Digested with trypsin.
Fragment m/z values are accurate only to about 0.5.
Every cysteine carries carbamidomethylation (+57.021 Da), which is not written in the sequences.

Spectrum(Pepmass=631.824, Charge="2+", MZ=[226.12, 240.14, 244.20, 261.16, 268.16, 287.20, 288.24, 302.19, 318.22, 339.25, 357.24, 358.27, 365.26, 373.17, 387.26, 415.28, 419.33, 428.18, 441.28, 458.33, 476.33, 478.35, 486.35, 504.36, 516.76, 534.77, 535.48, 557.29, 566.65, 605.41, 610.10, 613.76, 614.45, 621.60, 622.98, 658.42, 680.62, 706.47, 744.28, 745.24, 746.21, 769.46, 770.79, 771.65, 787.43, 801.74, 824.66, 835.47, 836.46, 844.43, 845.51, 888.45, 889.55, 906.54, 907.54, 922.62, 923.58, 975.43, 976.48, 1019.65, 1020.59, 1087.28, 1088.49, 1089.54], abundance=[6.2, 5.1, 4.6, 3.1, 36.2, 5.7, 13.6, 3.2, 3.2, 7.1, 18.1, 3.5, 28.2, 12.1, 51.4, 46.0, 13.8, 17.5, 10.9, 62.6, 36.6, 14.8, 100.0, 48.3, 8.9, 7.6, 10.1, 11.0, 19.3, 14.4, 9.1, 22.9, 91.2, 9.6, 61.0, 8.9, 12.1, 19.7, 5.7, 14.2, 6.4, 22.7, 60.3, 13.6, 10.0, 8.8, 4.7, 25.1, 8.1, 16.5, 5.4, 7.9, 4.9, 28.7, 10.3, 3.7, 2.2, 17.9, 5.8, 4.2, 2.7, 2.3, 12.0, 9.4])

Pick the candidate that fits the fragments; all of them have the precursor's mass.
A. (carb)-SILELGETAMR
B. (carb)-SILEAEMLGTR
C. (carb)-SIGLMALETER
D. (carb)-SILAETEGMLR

D, i.e. (carb)-SILAETEGMLR.

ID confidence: 0.85
Fragment assignments: 458.33 y4-H2O; 622.98 prec-H2O^2+; 476.33 y4; 906.54 y8; 835.47 y7; 769.46 b7-H2O; 706.47 y6; 357.24 b3; 975.43 b9; 428.18 b4; 844.43 b8; 605.41 y5; 419.33 y3; 288.24 y2; 1088.49 b10; 557.29 b5; 907.54 y8 isotope; 787.43 b7; 1089.54 b10 isotope; 658.42 b6; 836.46 y7 isotope; 888.45 y8-H2O; 339.25 b3-H2O; 226.12 b2-H2O; 976.48 b9 isotope; 845.51 b8 isotope; 244.20 b2; 1019.65 y9; 358.27 b3 isotope; 1020.59 y9 isotope